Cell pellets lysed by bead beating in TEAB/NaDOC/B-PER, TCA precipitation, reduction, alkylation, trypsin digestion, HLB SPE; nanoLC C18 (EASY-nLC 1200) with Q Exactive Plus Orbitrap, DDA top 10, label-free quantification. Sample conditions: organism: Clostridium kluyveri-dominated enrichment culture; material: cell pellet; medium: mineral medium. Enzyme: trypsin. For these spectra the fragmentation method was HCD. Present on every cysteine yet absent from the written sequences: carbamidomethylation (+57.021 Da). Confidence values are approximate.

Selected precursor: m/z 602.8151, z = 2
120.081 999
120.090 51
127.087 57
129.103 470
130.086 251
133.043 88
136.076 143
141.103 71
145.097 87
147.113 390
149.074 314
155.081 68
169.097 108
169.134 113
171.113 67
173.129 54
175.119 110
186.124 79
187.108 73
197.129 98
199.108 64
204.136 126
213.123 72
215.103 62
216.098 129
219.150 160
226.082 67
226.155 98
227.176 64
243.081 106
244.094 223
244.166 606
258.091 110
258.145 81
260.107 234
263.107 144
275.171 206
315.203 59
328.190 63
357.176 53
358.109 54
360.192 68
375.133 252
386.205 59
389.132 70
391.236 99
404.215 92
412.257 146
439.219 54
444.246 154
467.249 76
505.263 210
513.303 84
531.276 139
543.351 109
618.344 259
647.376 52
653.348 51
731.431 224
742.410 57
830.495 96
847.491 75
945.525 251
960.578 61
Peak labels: y(1) = 147.113, y(2) = 204.136, y(3) = 275.171, y(4) = 404.215, y(5) = 505.263, y(6) = 618.344, y(7) = 731.431, y(8) = 830.495, y(9) = 945.525, b(2) = 260.107, b(3) = 375.133, y(1)-H2O = 129.103, y(1)-NH3 = 130.086, y(2)-H2O = 186.124, y(2)-NH3 = 187.108, y(3)-NH3 = 258.145, y(4)-H2O = 386.205, b(2)-NH3 = 243.081, b(3)-NH3 = 358.109, internal DVI = 328.190
Best candidate: MQDVILTEAGK, 99%
Calculated mass: 1203.6169 Da
Explained intensity: 39%
Backbone bonds with an ion: 9 of 10
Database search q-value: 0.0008
Measured neutral mass: 1203.616 Da
Order not shown by the fragments: M1-Q2